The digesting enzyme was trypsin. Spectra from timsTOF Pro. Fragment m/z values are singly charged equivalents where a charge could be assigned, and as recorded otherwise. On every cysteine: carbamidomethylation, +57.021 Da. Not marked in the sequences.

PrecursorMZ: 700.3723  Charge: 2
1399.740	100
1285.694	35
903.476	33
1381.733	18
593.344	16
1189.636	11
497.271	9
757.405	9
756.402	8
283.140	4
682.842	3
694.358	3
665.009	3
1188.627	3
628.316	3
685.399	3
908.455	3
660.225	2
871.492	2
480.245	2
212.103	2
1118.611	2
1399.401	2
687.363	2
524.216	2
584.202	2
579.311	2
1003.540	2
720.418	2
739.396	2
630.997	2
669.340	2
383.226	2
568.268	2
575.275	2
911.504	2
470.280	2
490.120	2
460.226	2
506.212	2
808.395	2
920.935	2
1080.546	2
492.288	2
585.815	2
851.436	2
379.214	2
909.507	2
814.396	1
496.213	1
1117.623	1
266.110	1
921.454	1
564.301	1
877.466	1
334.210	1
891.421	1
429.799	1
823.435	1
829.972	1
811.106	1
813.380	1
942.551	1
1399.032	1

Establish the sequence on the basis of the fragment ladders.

Precursor: m/z 700.3723; charge: 2+; neutral mass: 1398.730 Da.

In the y series, reading runs from the C-terminus and begins at water plus a proton (19.018):
y ion 379.214: +360.196 = a gap (residues unknown)
y ion 492.288: +113.074 = L/I
y ion 593.344: +101.056 = T
y ion 756.402: +163.058 = Y
y ion 903.476: +147.074 = F
y ion 1117.623: +214.147 = a gap that could be L/I + T
y ion 1285.694: +168.071 = a gap that could be A + P
Beyond the last y ion, up to the whole peptide (MH+): 114.04 = N

b ladder (N-terminus first), start = proton (1.007):
b2 212.103: +211.096 = a gap that could be N + P
b3 283.140: +71.037 = A
b ion 497.271: +214.131 = a gap that could be L/I + T
b ion 908.455: +411.184 = a gap (residues unknown)

The complement of y 1285.694 lies 97.05 from b 212.103: P

The steps fix NPA[214.131]FYTL[360.196], where a mass stands for residues that they leave open. Read L as L or I.

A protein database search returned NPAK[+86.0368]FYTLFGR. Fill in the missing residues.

214.131 = K[+86.0368] (calculated 214.132)
360.196 = FGR (calculated 360.191)
The peptide's calculated mass is 1398.730 Da.

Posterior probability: 0.90
Annotated peaks: 1399.74 p | 1285.69 y10 | 903.48 y7 | 593.34 y5 | 497.27 b4 | 756.40 y6 | 283.14 b3 | 1188.63 y9 | 908.46 b7 | 480.25 b4-NH3 | 212.10 b2 | 1003.54 b8-H2O | 383.23 PAK[+86.0368] internal | 492.29 y4 | 585.82 y9-H2O++ | 379.21 y3 | 1117.62 y8 | 266.11 b3-NH3 | 891.42 b7-NH3